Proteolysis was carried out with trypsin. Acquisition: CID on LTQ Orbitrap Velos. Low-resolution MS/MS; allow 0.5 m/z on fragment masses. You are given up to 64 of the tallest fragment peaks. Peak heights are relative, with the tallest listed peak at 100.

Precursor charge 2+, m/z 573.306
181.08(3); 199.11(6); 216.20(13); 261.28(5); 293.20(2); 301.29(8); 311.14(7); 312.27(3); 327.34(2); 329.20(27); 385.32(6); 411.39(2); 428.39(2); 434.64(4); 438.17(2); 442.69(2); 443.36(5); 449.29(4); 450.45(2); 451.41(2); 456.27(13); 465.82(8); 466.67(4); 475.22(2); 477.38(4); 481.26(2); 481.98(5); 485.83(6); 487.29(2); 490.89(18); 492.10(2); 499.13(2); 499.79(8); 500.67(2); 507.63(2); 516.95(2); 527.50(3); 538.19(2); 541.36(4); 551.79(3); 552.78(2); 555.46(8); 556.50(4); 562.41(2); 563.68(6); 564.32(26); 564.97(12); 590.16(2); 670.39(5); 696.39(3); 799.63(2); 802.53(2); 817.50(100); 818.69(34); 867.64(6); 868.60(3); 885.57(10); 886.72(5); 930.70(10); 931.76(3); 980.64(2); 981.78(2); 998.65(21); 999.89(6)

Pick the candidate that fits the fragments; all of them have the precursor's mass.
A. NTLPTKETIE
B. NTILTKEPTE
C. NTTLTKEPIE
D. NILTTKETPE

A fits best. Matches among the b and y ions: 12 for A, 10 for B, 9 for C and 5 for D.

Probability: 99%
Fragment assignments: y7 817.50, y7 isotope 818.69, b3 329.20, prec-H2O(2+) 564.32, b9 998.65, b9-H2O(2+) 490.89, b2 216.20, y8 930.70, b8 885.57, b9(2+) 499.79, y8(2+) 465.82, a3 301.29, b2-NH3 199.11, b8-H2O 867.64, b8 isotope 886.72, y2 261.28, b5 527.50, y8 isotope 931.76, b9-H2O 980.64